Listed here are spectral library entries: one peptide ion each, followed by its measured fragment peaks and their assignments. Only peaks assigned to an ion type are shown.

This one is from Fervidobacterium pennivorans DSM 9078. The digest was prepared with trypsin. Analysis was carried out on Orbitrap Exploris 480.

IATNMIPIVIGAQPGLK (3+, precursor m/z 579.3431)
129.10 [71] y1-H2O
130.09 [14] y1-NH3
147.11 [29] y1
157.13 [18] a2
185.13 [16] b2
268.16 [11] b3-H2O
310.21 [17] int PIV
359.18 [12] int NMI
414.27 [85] y4
418.18 [10] int ATNM
503.27 [12] a5
525.31 [17] y5-NH3
531.26 [32] b5
644.35 [25] b6
670.39 [100] y7
741.39 [16] b7
783.47 [40] y8
882.54 [24] y9
1092.66 [14] y11
Confidence: very strong, 99%